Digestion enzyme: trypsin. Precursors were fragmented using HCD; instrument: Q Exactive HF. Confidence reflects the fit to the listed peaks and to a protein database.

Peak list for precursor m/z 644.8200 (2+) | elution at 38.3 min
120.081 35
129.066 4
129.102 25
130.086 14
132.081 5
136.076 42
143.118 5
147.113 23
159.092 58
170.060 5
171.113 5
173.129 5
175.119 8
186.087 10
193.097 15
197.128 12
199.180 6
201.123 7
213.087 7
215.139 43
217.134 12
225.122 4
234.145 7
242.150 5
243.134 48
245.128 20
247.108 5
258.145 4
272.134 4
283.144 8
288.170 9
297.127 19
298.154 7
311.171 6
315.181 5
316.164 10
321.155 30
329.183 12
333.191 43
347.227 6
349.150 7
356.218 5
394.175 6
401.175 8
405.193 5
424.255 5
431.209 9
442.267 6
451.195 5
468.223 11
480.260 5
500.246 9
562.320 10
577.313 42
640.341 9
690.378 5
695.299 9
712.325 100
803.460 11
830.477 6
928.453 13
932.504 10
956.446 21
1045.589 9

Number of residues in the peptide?
Peptide length = 10 residues.

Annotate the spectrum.
147.113: y_1, 333.191: y_2, 480.260: y_3, 577.313: y_4, 272.134: b_2, 401.175: b_3, 500.246: b_4, 712.325: b_6, 405.193: b_7^2, 956.446: b_8, 129.102: y_1-H2O, 130.086: y_1-NH3, 315.181: y_2-H2O, 316.164: y_2-NH3, 695.299: b_6-NH3, 928.453: a_8, 197.128: int(VP), 213.087: int(PD), 217.134: int(PF-CO), 245.128: int(PF), 431.209: int(PFW), 120.081: Imm-F, 159.092: Imm-W

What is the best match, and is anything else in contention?
RDEVPDPFWK, 0.99